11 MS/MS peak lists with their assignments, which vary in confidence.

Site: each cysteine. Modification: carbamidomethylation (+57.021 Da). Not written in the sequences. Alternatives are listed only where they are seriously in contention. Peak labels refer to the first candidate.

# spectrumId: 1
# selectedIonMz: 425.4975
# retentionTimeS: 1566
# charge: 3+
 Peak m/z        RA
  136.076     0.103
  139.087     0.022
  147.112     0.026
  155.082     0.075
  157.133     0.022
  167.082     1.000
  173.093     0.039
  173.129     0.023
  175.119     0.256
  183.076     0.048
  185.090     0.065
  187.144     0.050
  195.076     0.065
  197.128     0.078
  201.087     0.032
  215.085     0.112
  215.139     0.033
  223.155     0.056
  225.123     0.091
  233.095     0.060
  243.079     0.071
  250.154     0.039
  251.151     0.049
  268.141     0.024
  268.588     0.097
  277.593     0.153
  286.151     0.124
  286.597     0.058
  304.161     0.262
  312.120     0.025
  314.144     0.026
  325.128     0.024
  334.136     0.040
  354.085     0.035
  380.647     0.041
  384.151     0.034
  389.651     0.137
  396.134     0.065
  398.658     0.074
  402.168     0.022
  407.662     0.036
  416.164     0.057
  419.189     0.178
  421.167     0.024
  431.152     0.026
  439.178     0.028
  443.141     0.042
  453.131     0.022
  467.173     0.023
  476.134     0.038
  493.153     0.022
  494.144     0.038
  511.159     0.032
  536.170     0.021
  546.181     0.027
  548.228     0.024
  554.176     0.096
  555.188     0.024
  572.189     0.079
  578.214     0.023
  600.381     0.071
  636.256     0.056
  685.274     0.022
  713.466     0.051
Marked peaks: nothing assigned
Candidates: no reliable match

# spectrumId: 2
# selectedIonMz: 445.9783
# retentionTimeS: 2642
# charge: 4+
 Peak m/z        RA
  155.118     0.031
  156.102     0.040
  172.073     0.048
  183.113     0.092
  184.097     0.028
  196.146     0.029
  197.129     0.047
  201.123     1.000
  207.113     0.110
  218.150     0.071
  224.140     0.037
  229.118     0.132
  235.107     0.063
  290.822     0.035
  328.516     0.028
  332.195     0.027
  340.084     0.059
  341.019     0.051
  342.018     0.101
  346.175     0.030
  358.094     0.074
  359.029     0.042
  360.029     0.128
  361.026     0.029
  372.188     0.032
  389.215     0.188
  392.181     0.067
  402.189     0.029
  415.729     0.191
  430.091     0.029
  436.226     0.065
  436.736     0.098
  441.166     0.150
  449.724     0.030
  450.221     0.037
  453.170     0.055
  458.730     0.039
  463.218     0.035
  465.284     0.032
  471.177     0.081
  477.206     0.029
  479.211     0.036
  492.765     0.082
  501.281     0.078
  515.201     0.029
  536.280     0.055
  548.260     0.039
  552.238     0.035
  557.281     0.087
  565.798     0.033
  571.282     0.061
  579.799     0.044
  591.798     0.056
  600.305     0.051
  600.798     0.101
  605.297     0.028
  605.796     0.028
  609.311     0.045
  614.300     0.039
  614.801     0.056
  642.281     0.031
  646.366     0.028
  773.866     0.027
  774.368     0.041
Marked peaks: 218.15 (y2 +AK), 332.20 (y3 +N), 389.22 (y4 +G), 536.28 (y5 +F), 557.28 (y10^2), 614.30 (y11^2 +N), 201.12 (y2-17), 372.19 (y4-17), 605.30 (y6-18), 548.26 (y10-18^2), 224.14 (b2-18), 465.28 (b4-18), 614.80 (y11^2 M+1)
Candidates: {"QLLQANPILESFGNAK with a potassium ion in place of a proton (+37.956 Da) (unlocalised)": "uncertain"}

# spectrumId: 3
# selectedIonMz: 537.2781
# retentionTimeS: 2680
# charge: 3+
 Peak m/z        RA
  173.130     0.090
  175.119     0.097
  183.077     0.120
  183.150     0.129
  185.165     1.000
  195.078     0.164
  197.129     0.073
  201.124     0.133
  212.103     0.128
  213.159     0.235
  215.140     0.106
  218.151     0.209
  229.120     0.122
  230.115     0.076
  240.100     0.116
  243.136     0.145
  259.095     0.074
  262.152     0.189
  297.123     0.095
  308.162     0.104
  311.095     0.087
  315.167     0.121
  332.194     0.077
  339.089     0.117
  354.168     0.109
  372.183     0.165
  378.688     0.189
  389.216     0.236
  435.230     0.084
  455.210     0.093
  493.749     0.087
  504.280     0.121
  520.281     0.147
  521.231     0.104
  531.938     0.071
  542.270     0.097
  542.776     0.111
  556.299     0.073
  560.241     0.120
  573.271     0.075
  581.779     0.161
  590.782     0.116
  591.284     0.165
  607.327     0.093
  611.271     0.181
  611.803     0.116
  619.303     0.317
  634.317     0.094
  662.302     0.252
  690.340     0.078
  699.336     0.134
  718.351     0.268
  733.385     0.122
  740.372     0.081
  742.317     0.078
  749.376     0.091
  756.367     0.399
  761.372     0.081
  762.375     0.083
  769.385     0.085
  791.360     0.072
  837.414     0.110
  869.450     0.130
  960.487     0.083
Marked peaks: 218.15 (y2 +AK), 332.19 (y3 +N), 389.22 (y4 +G), 607.33 (y6 +AF), 493.75 (y9^2 +LLE[Cation:Al]), 542.27 (y10^2 +P), 699.34 (y13^2 +EAN), 213.16 (b2 +IV), 201.12 (y2-17), 315.17 (y3-17), 372.18 (y4-17), 742.32 (y7-18), 590.78 (y11-17^2), 690.34 (y13-18^2), 185.17 (a2), 542.78 (y10^2 M+1), 591.28 (y11-17^2 M+1)
Candidates: {"IVEANPLLEAFGNAK with an aluminium ion in place of three protons (+23.958 Da) (unlocalised)": "probable"}

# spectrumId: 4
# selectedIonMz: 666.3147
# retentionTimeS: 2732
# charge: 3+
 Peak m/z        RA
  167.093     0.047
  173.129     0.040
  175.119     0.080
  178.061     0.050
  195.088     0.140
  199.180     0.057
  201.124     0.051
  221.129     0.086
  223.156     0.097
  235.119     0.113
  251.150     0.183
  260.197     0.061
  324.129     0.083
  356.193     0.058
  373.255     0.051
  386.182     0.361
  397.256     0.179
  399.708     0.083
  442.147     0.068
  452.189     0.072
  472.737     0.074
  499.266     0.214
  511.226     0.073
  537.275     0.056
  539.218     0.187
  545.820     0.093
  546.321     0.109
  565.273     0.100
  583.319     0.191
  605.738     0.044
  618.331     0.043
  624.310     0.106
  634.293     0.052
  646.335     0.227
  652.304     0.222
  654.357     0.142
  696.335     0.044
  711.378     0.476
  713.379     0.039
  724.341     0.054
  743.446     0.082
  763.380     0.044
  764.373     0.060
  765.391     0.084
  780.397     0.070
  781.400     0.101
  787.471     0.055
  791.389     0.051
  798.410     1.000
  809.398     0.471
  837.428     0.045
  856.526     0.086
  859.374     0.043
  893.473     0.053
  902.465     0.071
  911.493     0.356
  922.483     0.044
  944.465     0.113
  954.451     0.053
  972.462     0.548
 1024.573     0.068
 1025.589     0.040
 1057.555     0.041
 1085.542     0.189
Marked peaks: 175.12 (y1 +R), 373.26 (y3 +VV), 787.47 (y7), 195.09 (b2 +GH), 442.15 (b8^2), 605.74 (b11^2 +LVD), 539.22 (b10-18^2), 167.09 (a2)
Candidates: {"GHYTEGAELVDSVLDVVR and a calcium ion in place of two protons (+37.947 Da), position not fixed by the fragments": "outside chance"}

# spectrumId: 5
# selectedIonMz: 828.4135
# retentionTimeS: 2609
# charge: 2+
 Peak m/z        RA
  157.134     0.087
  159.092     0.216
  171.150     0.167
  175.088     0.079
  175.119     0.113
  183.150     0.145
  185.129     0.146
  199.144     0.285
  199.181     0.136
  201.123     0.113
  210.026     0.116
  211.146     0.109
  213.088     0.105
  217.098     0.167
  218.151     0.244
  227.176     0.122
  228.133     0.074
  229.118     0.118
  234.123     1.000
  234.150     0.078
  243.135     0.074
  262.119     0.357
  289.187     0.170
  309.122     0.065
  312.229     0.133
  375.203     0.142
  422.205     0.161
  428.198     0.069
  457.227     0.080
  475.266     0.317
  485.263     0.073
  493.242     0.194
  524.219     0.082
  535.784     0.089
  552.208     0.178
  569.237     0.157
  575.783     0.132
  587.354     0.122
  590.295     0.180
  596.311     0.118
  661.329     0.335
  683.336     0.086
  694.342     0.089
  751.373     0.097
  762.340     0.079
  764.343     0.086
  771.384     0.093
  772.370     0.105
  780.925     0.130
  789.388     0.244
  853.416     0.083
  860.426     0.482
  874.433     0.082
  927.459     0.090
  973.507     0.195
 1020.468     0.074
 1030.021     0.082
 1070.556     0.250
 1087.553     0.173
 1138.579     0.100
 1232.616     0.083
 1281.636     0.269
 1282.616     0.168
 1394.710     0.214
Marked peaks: 218.15 (y2 +AK), 289.19 (y3 +A), 475.27 (y4 +W), 590.30 (y5 +D), 661.33 (y6 +A), 789.39 (y7 +Q), 860.43 (y8 +A), 973.51 (y9 +L), 1070.56 (y10 +P), 535.78 (y10^2), 1281.64 (y12 +N[Ammonia-loss]N), 1394.71 (y13 +I), 771.38 (y14^2 +F), 262.12 (b2 +NF), 375.20 (b3 +I), 201.12 (y2-17), 772.37 (y7-17), 422.21 (y8-17^2), 569.24 (b5-17), 234.12 (a2), 157.13 (internal LA-28), 185.13 (internal LA), 309.12 (internal N[Ammonia-loss]NP), 159.09 (Imm-W)
Candidates: {"NFIN[Ammonia-loss]NPLAQADWAAK": "outside chance", "NFINN[Ammonia-loss]PLAQADWAAK": "outside chance"}
Positional isomers that this scan does not fully resolve.

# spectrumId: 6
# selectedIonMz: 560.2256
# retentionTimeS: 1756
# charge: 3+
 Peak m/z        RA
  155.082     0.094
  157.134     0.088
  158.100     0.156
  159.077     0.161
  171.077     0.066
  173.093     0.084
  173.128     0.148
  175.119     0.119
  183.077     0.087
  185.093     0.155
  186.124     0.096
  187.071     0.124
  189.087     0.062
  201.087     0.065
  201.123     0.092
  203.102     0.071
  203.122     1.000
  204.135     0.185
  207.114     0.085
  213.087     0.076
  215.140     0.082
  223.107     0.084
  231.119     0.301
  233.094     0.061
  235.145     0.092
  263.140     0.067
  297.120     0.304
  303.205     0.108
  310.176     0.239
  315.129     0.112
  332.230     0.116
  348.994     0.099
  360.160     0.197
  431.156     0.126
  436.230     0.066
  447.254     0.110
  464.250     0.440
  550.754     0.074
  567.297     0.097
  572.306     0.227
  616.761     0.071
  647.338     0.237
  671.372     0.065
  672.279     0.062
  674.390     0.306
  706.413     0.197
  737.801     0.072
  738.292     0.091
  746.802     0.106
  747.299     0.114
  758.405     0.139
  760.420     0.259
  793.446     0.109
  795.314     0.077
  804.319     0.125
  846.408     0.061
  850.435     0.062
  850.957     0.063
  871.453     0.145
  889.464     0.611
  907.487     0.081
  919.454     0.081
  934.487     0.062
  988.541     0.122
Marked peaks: 204.14 (y2 +GK), 303.21 (y3 +V), 616.76 (y11^2), 746.80 (y13^2 +ME), 804.32 (y14^2 +D), 187.07 (b2 +AD), 186.12 (y2-18), 672.28 (y12-18^2), 737.80 (y13-18^2), 738.29 (y13-17^2), 795.31 (y14-18^2), 159.08 (a2), 747.30 (y13^2 M+1)
Candidates: {"ADMEDLMSSKDDVGK with a calcium ion in place of two protons (+37.947 Da); the site is not settled": "uncertain"}

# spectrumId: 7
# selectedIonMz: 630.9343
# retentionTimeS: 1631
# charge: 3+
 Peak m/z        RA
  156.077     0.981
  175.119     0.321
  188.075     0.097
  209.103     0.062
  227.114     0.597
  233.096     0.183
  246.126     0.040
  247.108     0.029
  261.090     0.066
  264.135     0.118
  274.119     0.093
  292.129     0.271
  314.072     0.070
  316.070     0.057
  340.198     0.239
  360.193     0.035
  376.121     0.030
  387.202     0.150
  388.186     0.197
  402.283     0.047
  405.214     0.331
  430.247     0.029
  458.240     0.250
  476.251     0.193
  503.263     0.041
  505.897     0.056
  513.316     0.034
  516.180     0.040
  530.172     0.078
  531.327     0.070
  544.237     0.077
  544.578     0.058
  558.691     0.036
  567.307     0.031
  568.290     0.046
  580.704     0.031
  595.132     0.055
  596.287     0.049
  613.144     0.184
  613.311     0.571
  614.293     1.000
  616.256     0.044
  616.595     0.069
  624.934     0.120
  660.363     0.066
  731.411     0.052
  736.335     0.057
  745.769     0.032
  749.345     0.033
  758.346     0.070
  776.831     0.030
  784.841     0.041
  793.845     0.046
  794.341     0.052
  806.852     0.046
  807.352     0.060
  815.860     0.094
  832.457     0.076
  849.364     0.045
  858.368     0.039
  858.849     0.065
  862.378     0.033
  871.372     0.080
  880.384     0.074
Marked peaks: 175.12 (y1 +R), 402.28 (y3 +VK), 531.33 (y4 +E), 660.36 (y5 +E), 731.41 (y6 +A), 832.46 (y7 +T), 758.35 (y13^2), 505.90 (y13^3), 815.86 (y14^2 +D), 880.38 (y15^2 +E), 261.09 (b2 +ME), 376.12 (b3 +D), 858.85 (b15^2), 513.32 (y4-18), 749.35 (y13-18^2), 806.85 (y14-18^2), 807.35 (y14-17^2), 871.37 (y15-18^2), 233.10 (a2), 624.93 (precursor-18^3)
Candidates: {"MEDSVGCLETAEEVKR and a calcium ion in place of two protons (+37.947 Da), position not fixed by the fragments": "probable"}

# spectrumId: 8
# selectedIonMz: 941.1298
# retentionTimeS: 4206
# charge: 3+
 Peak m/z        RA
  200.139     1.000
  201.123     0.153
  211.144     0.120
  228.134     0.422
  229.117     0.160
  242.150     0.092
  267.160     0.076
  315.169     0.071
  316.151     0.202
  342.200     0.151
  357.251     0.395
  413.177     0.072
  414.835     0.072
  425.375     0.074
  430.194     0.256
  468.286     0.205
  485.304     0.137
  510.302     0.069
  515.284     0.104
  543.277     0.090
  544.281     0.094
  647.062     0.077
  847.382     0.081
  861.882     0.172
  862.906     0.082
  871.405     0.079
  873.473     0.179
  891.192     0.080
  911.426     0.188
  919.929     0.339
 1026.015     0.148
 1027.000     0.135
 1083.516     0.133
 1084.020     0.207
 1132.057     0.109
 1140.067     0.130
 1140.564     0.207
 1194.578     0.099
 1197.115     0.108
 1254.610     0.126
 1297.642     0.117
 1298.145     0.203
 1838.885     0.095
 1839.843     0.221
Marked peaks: 357.25 (y3 +PLK), 485.30 (y4 +Q), 873.47 (y8), 871.41 (y15^2), 1838.89 (y16 +P), 919.93 (y16^2), 1026.02 (y18^2 +LV), 1083.52 (y19^2 +D), 1140.07 (y20^2 +I), 1297.64 (y23^2 +SDL), 228.13 (b2 +NL), 315.17 (b3 +S), 430.19 (b4 +D), 543.28 (b5 +L), 468.29 (y4-17), 862.91 (y15-17^2), 911.43 (y16-17^2), 200.14 (a2), 515.28 (a5), 201.12 (internal LS), 211.14 (internal PL), 229.12 (internal DL), 316.15 (internal LSD), 342.20 (internal DLI), 1084.02 (y19^2 M+1), 1140.56 (y20^2 M+1), 1298.15 (y23^2 M+1)
Candidates: {"NLSDLIDLVPSLCEDLLSSVDQPLK with a calcium ion in place of two protons (+37.947 Da); the site is not settled": "uncertain"}

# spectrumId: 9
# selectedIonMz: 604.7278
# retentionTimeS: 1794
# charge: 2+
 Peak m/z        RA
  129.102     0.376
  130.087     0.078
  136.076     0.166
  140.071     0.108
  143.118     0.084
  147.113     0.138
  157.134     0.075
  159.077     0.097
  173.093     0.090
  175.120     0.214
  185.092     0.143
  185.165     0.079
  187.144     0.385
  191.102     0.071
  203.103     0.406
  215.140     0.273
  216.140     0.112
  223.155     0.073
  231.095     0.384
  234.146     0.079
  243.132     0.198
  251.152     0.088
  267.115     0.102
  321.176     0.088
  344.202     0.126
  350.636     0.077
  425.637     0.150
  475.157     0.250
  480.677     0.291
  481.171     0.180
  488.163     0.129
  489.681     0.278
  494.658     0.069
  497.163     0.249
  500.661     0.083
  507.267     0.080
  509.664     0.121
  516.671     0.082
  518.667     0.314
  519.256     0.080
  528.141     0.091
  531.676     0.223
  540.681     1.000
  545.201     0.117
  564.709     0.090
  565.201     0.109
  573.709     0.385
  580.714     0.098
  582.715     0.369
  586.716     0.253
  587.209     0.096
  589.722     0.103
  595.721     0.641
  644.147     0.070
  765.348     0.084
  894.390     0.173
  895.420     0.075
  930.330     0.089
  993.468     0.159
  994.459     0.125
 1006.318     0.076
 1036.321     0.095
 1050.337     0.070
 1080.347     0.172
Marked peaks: 147.11 (y1 +K), 234.15 (y2 +S), 321.18 (y3 +S), 489.68 (y8^2), 231.10 (b2 +TE), 644.15 (b5 +ME[Cation:Ca]D), 129.10 (y1-18), 130.09 (y1-17), 480.68 (y8-18^2), 481.17 (y8-17^2), 545.20 (y9-18^2), 203.10 (a2), 595.72 (precursor-18^2)
Candidates: {"TEMEDLMSSK plus a calcium ion in place of two protons (+37.947 Da), site not determined": "probable"}

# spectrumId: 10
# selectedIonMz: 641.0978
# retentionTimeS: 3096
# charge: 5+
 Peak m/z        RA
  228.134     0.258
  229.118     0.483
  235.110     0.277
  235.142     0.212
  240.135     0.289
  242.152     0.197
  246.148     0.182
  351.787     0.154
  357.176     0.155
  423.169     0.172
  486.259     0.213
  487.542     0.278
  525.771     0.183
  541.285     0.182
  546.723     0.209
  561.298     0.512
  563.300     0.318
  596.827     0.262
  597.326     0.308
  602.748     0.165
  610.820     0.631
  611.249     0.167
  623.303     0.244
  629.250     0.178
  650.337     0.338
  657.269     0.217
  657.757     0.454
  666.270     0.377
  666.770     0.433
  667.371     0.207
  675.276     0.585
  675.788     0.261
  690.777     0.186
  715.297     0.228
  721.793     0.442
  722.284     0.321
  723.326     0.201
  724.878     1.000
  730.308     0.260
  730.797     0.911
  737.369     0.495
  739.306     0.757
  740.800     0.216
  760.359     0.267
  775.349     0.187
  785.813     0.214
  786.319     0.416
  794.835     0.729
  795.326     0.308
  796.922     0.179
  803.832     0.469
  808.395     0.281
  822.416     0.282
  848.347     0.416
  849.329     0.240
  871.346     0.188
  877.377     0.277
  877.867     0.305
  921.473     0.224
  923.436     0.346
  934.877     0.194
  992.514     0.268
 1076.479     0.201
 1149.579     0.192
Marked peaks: 563.30 (y5), 650.34 (y6 +S), 737.37 (y7 +S), 808.40 (y8 +A), 675.28 (y13^2), 739.31 (y14^2 +Q), 803.83 (y15^2 +E), 877.38 (y16^2 +F), 934.88 (y17^2 +D), 1076.48 (y20^2 +VAL), 229.12 (b2 +DI), 486.26 (b4 +KE), 525.77 (b8^2), 1149.58 (b9 +V), 610.82 (b10^2 +A), 667.37 (b11^2 +L), 724.88 (b12^2 +D), 666.27 (y13-18^2), 666.77 (y13-17^2), 730.31 (y14-18^2), 730.80 (y14-17^2), 794.84 (y15-18^2), 795.33 (y15-17^2), 597.33 (b5-17), 423.17 (internal CYV)
Candidates: {"DIKEKLCYVALDFEQEMATAASSSSLEK plus a calcium ion in place of two protons (+37.947 Da), site not determined": "probable"}

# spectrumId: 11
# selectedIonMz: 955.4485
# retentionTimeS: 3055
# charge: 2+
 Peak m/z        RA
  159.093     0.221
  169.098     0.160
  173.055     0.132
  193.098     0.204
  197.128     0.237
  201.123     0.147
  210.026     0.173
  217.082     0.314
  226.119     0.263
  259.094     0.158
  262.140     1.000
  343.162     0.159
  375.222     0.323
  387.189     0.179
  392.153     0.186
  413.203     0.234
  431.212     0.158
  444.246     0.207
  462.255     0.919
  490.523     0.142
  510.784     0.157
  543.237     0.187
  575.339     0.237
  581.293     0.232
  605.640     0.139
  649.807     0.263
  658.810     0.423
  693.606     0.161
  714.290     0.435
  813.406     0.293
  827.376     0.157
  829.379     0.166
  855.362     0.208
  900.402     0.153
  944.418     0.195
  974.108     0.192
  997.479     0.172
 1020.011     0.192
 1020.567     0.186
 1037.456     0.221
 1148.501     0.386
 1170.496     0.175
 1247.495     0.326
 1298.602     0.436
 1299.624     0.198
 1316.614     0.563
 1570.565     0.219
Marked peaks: 262.14 (y2 +DK), 375.22 (y3 +I), 462.26 (y4 +S), 575.34 (y5 +I), 944.42 (y8 +MD[Cation:Al]V), 1316.61 (y12), 658.81 (y12^2), 217.08 (b2 +TD), 431.21 (b4 +IT), 444.25 (y4-18), 1298.60 (y12-18), 649.81 (y12-18^2), 413.20 (b4-18), 169.10 (internal PA), 201.12 (internal IS), 226.12 (internal PAG)
Candidates: {"TDITYPAGFMDVISIDK plus an aluminium ion in place of three protons (+23.958 Da), site not determined": "probable"}

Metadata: The sample was sourced from Homo sapiens. Experimental condition: strain: HEK293T; material: cells; genotype: overexpression of GFP-USF2; treatment: GFP-Trap pull-down (bait GFP-USF2); extract: GFP-Trap eluate. Protease for the digest: trypsin. Instrument = Orbitrap Exploris 240; fragmentation = HCD.